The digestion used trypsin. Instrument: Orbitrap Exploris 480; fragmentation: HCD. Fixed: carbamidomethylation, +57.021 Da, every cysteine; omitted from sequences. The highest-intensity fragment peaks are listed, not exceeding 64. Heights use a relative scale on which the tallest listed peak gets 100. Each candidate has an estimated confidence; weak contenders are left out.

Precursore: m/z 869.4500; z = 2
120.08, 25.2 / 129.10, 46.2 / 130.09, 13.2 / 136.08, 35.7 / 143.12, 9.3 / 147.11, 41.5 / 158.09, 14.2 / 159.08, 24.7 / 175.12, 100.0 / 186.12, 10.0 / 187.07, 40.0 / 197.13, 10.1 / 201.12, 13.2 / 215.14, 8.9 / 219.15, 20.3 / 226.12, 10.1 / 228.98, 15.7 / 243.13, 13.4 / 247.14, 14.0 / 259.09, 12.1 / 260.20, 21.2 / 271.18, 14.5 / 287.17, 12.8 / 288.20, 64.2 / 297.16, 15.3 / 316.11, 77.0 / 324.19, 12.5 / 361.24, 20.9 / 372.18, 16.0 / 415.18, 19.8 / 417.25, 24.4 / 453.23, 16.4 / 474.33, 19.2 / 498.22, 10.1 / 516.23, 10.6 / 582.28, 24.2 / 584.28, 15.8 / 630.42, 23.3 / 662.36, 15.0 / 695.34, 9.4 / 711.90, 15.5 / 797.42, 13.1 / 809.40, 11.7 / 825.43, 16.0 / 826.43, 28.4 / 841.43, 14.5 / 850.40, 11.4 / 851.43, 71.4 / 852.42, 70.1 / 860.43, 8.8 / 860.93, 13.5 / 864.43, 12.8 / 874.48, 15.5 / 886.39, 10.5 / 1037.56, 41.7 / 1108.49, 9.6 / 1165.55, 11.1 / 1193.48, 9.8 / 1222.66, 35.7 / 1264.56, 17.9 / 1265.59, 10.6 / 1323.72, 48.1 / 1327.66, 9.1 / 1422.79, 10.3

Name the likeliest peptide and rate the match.
DAEVTGKYEN[Deamidated]GVLTLK [98%]

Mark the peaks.
y1-18 (129.10), y1-17 (130.09), immonium Y (136.08), y1 (147.11), a2 (159.08), int. GK (186.12), b2 (187.07), int. LT-18 (197.13), int. VT (201.12), int. LT (215.14), y2 (260.20), int. TGK (287.17), b3 (316.11), y3 (361.24), b4 (415.18), y4 (474.33), b5-18 (498.22), b5 (516.23), y6 (630.42), y12^2 (662.36), y13^2 (711.90), parent-17^2 (860.93), b8 (864.43), y8 (874.48), y9 (1037.56), b10 (1108.49), y11 (1222.66), b12 (1264.56), y12 (1323.72), y13 (1422.79)

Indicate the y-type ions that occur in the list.
y1, y2, y3, y4, y6, y8, y9, y11, y12 and y13.

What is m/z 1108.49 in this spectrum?
m/z 1108.49 is identified as b10, representing the first 10 residues (DAEVTGKYEN), charge 1+.

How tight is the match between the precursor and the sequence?
m/z (calc) = 869.4489; error = +1.3 ppm.